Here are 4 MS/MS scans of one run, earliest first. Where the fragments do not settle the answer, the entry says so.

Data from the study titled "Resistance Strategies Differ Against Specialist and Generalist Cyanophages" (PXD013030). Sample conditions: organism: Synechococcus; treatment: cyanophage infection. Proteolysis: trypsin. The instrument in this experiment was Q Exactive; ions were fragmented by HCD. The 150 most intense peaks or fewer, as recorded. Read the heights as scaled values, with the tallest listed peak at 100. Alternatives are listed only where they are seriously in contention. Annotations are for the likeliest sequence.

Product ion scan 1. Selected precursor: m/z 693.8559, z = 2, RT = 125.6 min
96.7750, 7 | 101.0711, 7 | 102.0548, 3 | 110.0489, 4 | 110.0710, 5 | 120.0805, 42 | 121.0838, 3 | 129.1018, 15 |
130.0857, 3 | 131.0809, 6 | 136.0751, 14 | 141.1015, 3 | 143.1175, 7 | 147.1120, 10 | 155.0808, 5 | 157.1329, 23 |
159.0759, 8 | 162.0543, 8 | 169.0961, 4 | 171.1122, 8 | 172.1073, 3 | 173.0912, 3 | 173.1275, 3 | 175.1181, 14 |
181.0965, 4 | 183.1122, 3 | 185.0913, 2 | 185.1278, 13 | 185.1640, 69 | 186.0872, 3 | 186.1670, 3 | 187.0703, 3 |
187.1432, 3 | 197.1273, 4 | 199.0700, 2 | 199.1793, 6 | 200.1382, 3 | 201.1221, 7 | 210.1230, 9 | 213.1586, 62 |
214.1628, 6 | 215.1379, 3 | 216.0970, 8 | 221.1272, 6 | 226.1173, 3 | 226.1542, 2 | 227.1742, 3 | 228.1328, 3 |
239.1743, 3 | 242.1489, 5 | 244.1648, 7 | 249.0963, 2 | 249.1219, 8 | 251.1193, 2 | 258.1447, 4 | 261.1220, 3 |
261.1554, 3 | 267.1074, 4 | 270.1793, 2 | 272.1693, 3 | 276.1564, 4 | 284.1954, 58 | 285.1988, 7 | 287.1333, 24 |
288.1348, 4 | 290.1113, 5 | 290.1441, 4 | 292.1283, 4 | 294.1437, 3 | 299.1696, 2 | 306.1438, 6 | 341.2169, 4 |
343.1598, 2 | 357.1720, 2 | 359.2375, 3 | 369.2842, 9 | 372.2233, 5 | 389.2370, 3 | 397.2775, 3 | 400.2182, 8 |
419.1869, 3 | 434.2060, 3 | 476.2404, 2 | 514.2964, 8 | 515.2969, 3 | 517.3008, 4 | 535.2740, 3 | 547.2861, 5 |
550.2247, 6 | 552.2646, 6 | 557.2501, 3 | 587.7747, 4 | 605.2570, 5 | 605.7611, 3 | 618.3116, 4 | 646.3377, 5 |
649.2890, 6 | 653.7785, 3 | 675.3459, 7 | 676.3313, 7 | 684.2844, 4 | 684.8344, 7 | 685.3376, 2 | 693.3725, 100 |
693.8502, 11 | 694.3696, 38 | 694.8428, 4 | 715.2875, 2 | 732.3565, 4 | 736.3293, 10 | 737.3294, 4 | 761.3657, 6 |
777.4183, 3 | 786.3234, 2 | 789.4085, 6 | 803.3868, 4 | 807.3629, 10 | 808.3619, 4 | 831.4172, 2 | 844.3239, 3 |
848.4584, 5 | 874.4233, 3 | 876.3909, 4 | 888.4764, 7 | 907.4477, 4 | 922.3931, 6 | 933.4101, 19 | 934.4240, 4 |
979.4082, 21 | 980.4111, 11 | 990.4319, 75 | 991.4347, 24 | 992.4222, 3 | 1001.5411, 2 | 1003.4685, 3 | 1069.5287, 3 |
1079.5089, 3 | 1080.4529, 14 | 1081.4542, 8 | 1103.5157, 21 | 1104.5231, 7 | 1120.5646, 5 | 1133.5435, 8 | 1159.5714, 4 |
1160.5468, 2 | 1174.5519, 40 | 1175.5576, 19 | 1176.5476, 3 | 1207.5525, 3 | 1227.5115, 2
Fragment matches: 101.0711 is Imm-Q, 102.0548 is Imm-E, 129.1018 is y1-H2O, 130.0857 is y1-NH3, 143.1175 is internal-VA-CO, 147.1120 is y1, 157.1329 is internal-AL-CO, 171.1122 is internal-VA, 185.1278 is internal-AL, 185.1640 is a2, 186.1670 is a2 isotope, 213.1586 is b2, 214.1628 is b2 isotope, 228.1328 is internal-LGG, 242.1489 is internal-QL, 258.1447 is y2-H2O, 276.1564 is y2, 284.1954 is b3, 285.1988 is b3 isotope, 299.1696 is internal-ALGG, 341.2169 is internal-VALG, 343.1598 is internal-LGGD, 369.2842 is a4, 389.2370 is y3, 397.2775 is b4, 517.3008 is y4, 552.2646 is y10++, 587.7747 is y11++, 646.3377 is y5, 761.3657 is y6, 876.3909 is y7, 933.4101 is y8, 990.4319 is y9, 991.4347 is y9 isotope, 1103.5157 is y10, 1104.5231 is y10 isotope, 1174.5519 is y11, 1175.5576 is y11 isotope
Candidates:
1) LVALGGDDEQLEK | 99%
Chemical formula: C59H99N15O23
Share of listed intensity explained: 44%

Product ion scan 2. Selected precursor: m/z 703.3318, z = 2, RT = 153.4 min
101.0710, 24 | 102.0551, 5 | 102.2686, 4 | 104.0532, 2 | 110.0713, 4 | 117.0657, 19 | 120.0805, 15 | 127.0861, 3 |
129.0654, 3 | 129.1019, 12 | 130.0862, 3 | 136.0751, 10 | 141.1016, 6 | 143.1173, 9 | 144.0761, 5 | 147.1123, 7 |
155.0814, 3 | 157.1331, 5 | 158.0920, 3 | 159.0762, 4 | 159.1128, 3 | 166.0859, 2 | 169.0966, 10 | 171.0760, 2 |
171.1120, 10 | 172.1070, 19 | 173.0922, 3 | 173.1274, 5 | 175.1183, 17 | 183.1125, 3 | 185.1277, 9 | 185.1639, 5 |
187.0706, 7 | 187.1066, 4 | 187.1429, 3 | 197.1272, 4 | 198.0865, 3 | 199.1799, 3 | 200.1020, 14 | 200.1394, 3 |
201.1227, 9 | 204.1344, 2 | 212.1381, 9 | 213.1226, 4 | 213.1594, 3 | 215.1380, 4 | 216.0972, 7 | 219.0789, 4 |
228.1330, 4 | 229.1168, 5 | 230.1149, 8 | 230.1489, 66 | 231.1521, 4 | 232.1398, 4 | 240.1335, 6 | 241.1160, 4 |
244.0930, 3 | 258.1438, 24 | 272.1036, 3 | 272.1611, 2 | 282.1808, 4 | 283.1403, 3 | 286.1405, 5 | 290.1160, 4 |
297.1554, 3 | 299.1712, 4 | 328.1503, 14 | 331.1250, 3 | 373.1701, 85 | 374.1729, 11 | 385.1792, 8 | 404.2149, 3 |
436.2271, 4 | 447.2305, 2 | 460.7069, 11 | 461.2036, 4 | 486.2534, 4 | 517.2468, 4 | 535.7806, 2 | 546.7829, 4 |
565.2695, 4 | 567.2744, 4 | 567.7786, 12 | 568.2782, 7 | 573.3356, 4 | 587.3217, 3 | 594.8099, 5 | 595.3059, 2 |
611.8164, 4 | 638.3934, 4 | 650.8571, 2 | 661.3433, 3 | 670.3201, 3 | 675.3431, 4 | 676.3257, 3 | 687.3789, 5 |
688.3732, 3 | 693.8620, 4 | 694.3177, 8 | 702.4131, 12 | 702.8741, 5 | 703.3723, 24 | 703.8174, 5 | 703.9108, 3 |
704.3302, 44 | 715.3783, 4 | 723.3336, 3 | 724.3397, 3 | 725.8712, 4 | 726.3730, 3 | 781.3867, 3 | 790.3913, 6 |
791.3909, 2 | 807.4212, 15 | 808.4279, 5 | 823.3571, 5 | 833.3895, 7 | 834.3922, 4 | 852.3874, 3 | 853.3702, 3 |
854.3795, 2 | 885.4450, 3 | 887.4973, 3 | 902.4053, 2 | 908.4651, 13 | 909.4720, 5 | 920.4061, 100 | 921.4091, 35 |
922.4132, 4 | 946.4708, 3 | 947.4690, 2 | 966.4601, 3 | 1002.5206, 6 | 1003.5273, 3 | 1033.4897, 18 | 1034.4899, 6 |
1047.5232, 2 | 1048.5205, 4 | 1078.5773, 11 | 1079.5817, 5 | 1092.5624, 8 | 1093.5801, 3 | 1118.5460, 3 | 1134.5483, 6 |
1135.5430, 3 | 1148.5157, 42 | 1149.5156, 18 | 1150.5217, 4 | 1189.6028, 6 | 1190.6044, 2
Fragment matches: 102.0551 is Imm-E, 117.0657 is a1, 120.0805 is Imm-F, 158.0920 is y1-NH3, 175.1183 is y1, 201.1227 is internal-LD-CO, 216.0972 is internal-EN-CO, 229.1168 is internal-LD, 230.1489 is a2, 231.1521 is a2 isotope, 240.1335 is b2-H2O, 244.0930 is internal-EN, 258.1438 is b2, 373.1701 is b3, 374.1729 is b3 isotope, 436.2271 is y3, 460.7069 is y7++, 486.2534 is b4, 517.2468 is y8++, 565.2695 is y4, 694.3177 is y5, 823.3571 is y6, 920.4061 is y7, 921.4091 is y7 isotope, 922.4132 is y7 2nd isotope, 1033.4897 is y8, 1034.4899 is y8 isotope, 1148.5157 is y9, 1149.5156 is y9 isotope, 1150.5217 is y9 2nd isotope
Candidates:
1) (cam)-SLDLPEEENFR | 55%
2) something else | 45%

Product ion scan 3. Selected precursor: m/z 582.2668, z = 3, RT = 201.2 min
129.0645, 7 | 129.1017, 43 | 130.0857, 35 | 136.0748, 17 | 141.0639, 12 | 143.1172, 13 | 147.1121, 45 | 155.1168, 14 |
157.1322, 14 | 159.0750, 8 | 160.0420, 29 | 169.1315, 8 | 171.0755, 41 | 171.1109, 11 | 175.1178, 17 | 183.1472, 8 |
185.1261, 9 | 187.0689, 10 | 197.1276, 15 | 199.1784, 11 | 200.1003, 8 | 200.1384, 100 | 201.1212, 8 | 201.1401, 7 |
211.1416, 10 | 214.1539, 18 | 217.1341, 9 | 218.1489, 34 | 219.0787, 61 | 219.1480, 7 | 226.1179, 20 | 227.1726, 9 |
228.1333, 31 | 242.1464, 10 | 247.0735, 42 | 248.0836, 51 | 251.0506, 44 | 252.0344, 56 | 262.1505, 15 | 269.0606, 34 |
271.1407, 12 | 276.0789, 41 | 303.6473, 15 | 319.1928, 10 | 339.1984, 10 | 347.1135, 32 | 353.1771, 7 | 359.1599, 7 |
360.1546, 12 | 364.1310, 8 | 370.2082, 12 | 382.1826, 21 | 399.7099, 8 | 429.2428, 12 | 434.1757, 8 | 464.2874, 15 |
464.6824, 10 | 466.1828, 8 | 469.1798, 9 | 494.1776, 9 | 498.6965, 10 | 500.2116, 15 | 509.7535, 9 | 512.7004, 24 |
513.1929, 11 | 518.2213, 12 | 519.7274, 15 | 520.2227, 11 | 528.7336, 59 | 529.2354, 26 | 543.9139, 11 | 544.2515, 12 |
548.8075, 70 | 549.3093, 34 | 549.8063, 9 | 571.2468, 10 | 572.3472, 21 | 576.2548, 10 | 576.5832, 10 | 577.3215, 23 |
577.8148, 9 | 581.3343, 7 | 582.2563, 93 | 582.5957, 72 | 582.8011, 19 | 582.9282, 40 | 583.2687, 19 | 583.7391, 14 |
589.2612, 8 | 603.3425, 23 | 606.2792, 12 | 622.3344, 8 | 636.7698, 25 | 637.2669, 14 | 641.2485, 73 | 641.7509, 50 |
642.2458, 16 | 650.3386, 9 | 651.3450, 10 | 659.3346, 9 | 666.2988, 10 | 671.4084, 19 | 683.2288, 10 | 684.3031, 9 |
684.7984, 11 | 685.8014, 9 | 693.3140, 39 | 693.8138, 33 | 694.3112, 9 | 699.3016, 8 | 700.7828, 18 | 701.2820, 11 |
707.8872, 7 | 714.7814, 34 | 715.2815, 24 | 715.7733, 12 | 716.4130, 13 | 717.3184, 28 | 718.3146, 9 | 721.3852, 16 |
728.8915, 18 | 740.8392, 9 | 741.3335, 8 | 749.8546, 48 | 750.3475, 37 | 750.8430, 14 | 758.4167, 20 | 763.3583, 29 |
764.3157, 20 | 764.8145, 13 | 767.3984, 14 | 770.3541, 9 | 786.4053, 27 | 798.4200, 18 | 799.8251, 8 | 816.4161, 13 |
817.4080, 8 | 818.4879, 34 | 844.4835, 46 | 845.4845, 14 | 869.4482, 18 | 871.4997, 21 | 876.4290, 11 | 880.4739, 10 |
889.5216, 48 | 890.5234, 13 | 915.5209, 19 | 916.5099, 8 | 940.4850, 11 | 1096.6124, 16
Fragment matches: 129.1017 is y1-H2O, 130.0857 is y1-NH3, 147.1121 is y1, 200.1384 is y2-H2O, 201.1212 is y2-NH3, 201.1401 is y2-H2O isotope, 218.1489 is y2, 219.0787 is a2, 247.0735 is b2, 360.1546 is b3, 464.2874 is y4, 519.7274 is y10-H2O++, 520.2227 is y10-NH3++, 528.7336 is y10++, 529.2354 is y10++ isotope, 576.2548 is parent-H2O+++, 636.7698 is y12++, 637.2669 is y12++ isotope, 650.3386 is y6, 684.3031 is y13-H2O++, 684.7984 is y13-NH3++, 693.3140 is y13++, 693.8138 is y13++ isotope, 694.3112 is y13++ 2nd isotope, 721.3852 is y7, 740.8392 is y14-H2O++, 749.8546 is y14++
Candidates:
1) DMLLTDPAEAADFVAK with a potassium ion in place of a proton (+37.956 Da) (unlocalised) | 90%

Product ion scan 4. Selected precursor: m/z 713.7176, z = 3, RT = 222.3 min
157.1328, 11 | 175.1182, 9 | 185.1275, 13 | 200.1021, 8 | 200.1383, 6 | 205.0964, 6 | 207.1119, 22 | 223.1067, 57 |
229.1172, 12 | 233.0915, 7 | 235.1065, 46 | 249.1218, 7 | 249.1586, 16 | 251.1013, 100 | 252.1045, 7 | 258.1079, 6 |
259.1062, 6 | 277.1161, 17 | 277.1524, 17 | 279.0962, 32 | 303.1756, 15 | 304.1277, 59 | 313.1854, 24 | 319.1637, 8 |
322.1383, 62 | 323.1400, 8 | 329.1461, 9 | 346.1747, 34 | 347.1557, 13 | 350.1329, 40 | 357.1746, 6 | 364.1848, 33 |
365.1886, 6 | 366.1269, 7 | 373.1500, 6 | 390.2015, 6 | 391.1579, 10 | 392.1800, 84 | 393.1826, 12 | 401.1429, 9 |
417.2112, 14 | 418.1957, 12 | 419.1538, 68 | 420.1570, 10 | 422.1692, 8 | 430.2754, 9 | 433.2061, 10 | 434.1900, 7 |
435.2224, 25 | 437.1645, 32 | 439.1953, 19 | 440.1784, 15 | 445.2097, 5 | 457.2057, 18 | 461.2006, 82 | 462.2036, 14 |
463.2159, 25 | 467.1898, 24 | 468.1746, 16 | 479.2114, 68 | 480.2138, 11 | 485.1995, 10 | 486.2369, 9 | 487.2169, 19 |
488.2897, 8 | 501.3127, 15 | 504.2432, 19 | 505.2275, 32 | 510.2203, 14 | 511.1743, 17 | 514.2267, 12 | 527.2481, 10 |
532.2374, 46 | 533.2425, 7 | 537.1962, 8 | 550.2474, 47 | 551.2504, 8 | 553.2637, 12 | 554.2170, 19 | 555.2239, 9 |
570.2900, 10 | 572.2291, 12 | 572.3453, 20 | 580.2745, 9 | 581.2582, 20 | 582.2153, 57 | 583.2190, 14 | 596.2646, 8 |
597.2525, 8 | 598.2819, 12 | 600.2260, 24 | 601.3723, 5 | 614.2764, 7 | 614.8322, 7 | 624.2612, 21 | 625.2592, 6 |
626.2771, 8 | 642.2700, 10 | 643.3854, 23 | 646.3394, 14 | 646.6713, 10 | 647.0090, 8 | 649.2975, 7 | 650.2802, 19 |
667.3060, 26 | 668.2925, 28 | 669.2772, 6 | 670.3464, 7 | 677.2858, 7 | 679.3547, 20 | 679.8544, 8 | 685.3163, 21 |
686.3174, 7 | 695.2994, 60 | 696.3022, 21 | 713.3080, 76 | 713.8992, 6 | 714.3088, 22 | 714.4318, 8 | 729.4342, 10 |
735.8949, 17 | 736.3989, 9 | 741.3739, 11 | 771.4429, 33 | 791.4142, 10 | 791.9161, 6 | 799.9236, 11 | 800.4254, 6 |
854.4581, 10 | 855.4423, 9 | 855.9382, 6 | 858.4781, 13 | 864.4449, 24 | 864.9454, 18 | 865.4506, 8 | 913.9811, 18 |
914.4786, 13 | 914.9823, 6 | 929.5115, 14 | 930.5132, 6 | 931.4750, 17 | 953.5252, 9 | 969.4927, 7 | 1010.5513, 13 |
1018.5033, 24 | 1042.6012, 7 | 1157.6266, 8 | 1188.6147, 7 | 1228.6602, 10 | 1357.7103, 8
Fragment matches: 157.1328 is a2, 175.1182 is y1, 185.1275 is b2, 303.1756 is y3, 313.1854 is b3, 488.2897 is y4, 601.3723 is y5, 614.8322 is y11++, 670.3464 is y12-H2O++, 679.3547 is y12++, 679.8544 is y12++ isotope, 729.4342 is y6, 735.8949 is y13++, 736.3989 is y13++ isotope, 791.4142 is y14-NH3++, 791.9161 is y14-NH3++ isotope, 799.9236 is y14++, 800.4254 is y14++ isotope, 855.4423 is y15-H2O++, 855.9382 is y15-H2O++ isotope, 858.4781 is y7, 864.4449 is y15++, 864.9454 is y15++ isotope, 865.4506 is y15++ 2nd isotope, 913.9811 is y16++, 914.4786 is y16++ isotope, 914.9823 is y16++ 2nd isotope, 929.5115 is y8, 930.5132 is y8 isotope, 969.4927 is y17-NH3++, 1042.6012 is y9, 1157.6266 is y10, 1228.6602 is y11, 1357.7103 is y12
Candidates:
1) LAQVEQLEADLAEQLK(cam)GAR | 40%
2) something else | 60%